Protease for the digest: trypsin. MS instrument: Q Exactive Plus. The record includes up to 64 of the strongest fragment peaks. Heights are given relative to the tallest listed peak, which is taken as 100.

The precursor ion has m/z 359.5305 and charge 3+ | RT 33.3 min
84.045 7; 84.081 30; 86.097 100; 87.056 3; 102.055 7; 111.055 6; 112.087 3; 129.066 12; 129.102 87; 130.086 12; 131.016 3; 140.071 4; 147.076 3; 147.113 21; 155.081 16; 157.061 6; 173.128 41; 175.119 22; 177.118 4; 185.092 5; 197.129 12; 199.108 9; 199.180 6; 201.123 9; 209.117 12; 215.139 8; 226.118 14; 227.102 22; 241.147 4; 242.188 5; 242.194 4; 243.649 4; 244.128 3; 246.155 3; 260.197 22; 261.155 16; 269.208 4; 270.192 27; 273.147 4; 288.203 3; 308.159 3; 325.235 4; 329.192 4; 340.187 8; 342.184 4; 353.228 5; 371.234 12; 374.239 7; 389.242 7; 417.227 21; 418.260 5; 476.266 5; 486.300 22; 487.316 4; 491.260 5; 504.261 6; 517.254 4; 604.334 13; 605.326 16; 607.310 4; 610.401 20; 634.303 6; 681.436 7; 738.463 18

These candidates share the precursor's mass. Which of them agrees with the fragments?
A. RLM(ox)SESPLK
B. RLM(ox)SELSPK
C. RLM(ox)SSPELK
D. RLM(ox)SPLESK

Answer: C
Compare the matched b and y ions: 6 for A, 5 for B, 8 for C and 6 for D.

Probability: 99%
Fragment annotation:
| m/z | ion |
|---|---|
| 84.05 | immonium E-H2O |
| 84.08 | immonium K-NH3 |
| 86.10 | immonium L/I |
| 102.06 | immonium E |
| 112.09 | immonium R-NH3 |
| 129.10 | y1-H2O |
| 130.09 | y1-NH3 |
| 147.11 | y1 |
| 209.12 | b3++ |
| 242.19 | y2-H2O |
| 242.19 | a2 |
| 243.65 | y4++ |
| 260.20 | y2 |
| 270.19 | b2 |
| 340.19 | internal PEL |
| 353.23 | b3-CH4SO |
| 371.23 | y3-H2O |
| 389.24 | y3 |
| 417.23 | b3 |
| 476.27 | a4 |
| 504.26 | b4 |